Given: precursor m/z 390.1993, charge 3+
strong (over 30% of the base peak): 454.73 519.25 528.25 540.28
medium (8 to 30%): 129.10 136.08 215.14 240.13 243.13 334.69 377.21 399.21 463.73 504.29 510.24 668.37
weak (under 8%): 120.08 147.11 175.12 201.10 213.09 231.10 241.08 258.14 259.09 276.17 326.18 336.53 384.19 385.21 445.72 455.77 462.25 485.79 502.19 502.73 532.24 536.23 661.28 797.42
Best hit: IEEEKYTTR, near certain, 99%
Molecular formula: C50H81N13O19
Calculated monoisotopic mass: 1167.5772 Da
Backbone bonds with an ion: 8 of 8
Neutral mass: 1167.576 Da
Fragment annotation:
y8²⁺: 528.25
y8-H2O²⁺: 519.25
y7-H2O²⁺: 454.73
y4: 540.28
y7²⁺: 463.73
y3: 377.21
a2: 215.14
b2: 243.13
y5: 668.37
imm Y: 136.08
y6²⁺: 399.21
y5²⁺: 334.69
int. EK-H2O: 240.13
y6: 797.42
int. EE-CO: 231.10
y1: 175.12
int. EE: 259.09
y2: 276.17
int. EE-H2O: 241.08
parent-H2O³⁺: 384.19
y5-NH3²⁺: 326.18
int. EK: 258.14

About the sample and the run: Sample details: run type: standard. The technique used to fragment the peptides was HCD. Material: synthetic peptides.